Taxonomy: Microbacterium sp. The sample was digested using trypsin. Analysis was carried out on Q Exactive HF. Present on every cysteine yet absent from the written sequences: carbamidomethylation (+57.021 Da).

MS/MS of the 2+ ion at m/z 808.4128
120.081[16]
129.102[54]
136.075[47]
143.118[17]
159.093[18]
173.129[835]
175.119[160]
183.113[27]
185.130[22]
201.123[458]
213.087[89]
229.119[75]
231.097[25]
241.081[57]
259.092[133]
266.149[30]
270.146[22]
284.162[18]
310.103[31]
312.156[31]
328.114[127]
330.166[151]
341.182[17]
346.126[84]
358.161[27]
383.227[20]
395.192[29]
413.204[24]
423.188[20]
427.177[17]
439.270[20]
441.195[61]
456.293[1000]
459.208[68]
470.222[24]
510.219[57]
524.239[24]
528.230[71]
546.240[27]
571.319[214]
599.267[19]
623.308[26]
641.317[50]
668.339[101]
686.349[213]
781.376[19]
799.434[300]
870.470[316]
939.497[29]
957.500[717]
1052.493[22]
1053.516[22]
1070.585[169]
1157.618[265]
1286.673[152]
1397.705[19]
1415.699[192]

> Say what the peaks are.
173.129 (a2), 175.119 (y1), 183.113 (b2-18), 185.130 (internal AI), 201.123 (b2), 213.087 (internal DP), 229.119 (internal VE), 231.097 (internal EE-28), 241.081 (internal EE-18), 259.092 (internal EE), 312.156 (b3-18), 328.114 (internal DDP), 330.166 (b3), 346.126 (internal EES), 358.161 (internal VEE), 439.270 (y4-17), 441.195 (b4-18), 456.293 (y4), 459.208 (b4), 528.230 (b5-18), 546.240 (b5), 571.319 (y5), 641.317 (b6-18), 668.339 (y6-18), 686.349 (y6), 799.434 (y7), 870.470 (y8), 939.497 (y9-18), 957.500 (y9), 1070.585 (y10), 1157.618 (y11), 1415.699 (y13)

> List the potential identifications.
TVEESLSAIDDPLAR, 0.99